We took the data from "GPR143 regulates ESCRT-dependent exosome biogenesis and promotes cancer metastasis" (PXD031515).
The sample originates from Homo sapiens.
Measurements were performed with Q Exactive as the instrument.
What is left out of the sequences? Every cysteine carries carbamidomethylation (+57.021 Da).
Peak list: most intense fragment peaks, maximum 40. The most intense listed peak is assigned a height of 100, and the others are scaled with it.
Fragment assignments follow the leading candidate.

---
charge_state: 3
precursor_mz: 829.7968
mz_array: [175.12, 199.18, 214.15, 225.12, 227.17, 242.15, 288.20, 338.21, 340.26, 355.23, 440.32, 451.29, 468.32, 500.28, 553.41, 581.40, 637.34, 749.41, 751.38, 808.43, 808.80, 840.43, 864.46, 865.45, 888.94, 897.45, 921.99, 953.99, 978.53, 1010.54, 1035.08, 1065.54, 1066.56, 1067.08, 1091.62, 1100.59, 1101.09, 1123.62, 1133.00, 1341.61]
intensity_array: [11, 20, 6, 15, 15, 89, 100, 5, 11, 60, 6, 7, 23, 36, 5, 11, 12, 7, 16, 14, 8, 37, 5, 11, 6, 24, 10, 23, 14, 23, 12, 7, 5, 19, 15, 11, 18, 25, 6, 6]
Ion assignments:
y1 +R	175.12
y2 +I	288.20
y4 +PD	500.28
y5 +H	637.34
y6 +N	751.38
y7 +I	864.46
y9 +SN	1065.54
y11 +EM(ox)	1341.61
y14(2+) +PLK	840.43
y15(2+) +N	897.45
y16(2+) +L	953.99
y17(2+) +L	1010.54
y18(2+) +L	1067.08
y19(2+) +L	1123.62
y19(3+)	749.41
b2 +LQ	242.15
b3 +L	355.23
b4 +L	468.32
b5 +L	581.40
b19(2+)	1100.59
y14-CH4SO(2+)	808.43
y15-CH4SO(2+)	865.45
y15-NH3(2+)	888.94
y16-CH4SO(2+)	921.99
y17-CH4SO(2+)	978.53
y18-CH4SO(2+)	1035.08
y19-CH4SO(2+)	1091.62
b2-NH3	225.12
b3-NH3	338.21
b4-NH3	451.29
a2	214.15
a4	440.32
a5	553.41
int(LL-CO)	199.18
int(LL)	227.17
int(LLL)	340.26
y9 M+1	1066.56
b19(2+) M+1	1101.09
Interpretation: LQLLLLNPLKEM(ox)SNINHPDIR
Probability: 99%
Modified residues: oxidation on M12; Molecular formula: C110H187N31O32S; Calculated mass: 2486.3679 Da; Error: +0.3 ppm; Explained intensity: 98%; Bond coverage: 14 of 20; Source protein: Protein MON2 homolog (MON2, Q7Z3U7); Species: Homo sapiens; Neutral mass: 2486.369 Da; Stretches of unproven order: L1-Q2, P8-K10, E11-M12, S13-N14, P18-D19